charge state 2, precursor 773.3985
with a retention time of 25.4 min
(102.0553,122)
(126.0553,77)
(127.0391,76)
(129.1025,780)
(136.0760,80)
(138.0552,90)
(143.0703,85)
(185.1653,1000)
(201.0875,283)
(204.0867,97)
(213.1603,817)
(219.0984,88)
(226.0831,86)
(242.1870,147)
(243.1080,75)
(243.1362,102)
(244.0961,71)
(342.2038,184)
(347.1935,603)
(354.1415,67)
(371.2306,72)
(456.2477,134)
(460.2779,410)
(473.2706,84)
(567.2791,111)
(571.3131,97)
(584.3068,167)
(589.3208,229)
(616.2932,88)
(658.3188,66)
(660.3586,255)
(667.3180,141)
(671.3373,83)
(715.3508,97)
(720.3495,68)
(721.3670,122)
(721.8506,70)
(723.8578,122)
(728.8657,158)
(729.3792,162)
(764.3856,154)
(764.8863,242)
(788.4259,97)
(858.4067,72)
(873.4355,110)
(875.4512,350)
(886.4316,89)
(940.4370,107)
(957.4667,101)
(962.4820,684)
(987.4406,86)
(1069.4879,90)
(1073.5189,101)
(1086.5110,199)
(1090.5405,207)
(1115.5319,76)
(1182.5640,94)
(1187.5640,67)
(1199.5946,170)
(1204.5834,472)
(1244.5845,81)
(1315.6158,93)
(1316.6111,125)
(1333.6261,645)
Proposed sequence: VLENQSSQAELKEA, 0.99
Modifications: none
Error: +9.2 ppm
Explained intensity: 80%
Backbone bonds with an ion: 12 of 13
Source protein: Chromogranin-A (CHGA, P10645)
Protein's organism: Homo sapiens
Stretches of unproven order: S7-Q8
Annotation: 102.0553 (E immonium), 185.1653 (a2), 201.0875 (y2-18), 213.1603 (b2), 219.0984 (y2), 226.0831 (EN-18 internal), 242.1870 (LK internal), 243.1080 (NQ internal), 243.1362 (LE internal), 244.0961 (EN internal), 342.2038 (b3), 347.1935 (y3), 371.2306 (ELK internal), 456.2477 (b4), 460.2779 (y4), 567.2791 (b5-17), 571.3131 (y5-18), 584.3068 (b5), 589.3208 (y5), 660.3586 (y6), 667.3180 (y12^2), 671.3373 (b6), 715.3508 (y13-17^2), 720.3495 (b13-17^2), 723.8578 (y13^2), 728.8657 (b13^2), 764.3856 (precursor-18^2), 764.8863 (precursor-17^2), 875.4512 (y8), 886.4316 (b8), 940.4370 (b9-17), 957.4667 (b9), 962.4820 (y9), 1069.4879 (b10-17), 1073.5189 (y10-17), 1086.5110 (b10), 1090.5405 (y10), 1182.5640 (b11-17), 1187.5640 (y11-17), 1199.5946 (b11), 1204.5834 (y11), 1315.6158 (y12-18), 1316.6111 (y12-17), 1333.6261 (y12)

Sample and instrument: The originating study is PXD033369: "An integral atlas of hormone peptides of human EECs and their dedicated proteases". This one is from Homo sapiens. Experimental condition: genotype: wild type. Note that the peptides were measured with no protease digestion. The instrument in this experiment was Orbitrap Exploris 480.